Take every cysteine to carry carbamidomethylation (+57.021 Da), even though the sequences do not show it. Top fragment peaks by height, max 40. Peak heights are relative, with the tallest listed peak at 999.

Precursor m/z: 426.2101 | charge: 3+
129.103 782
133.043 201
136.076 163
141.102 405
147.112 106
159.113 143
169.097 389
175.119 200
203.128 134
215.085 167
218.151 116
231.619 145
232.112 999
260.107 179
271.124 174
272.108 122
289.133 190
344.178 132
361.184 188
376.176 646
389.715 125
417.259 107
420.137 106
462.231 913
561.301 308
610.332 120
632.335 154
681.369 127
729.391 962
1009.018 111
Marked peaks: 175.119 (y1), 361.184 (y3), 462.231 (y4), 231.619 (y4^2+), 561.301 (y5), 632.335 (y6), 729.391 (y7), 260.107 (b2), 420.137 (b3), 133.043 (a1), 232.112 (a2), 141.102 (int. PA-CO), 169.097 (int. PA), 289.133 (int. CK)
Suggested sequence: CVCKPAVTGER
P(correct): 0.99
PTMs: only the fixed ones
Theoretical neutral mass: 1275.6064 Da
Precursor mass error: +1.6 ppm
Intensity explained: 62%
Bond coverage: 8 of 10
Precursor neutral mass: 1275.608 Da
Order not fixed by the main ion series: C1-V2, G9-E10

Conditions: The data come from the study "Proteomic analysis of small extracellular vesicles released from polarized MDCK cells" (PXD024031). Source organism: Canis lupus familiaris. Recorded for this sample: strain: MDCK; material: small extracellular vesicles (100,000 g pellet) from conditioned medium; medium: culture medium without fetal bovine serum. The proteins had been digested by trypsin. Instrument: Q Exactive.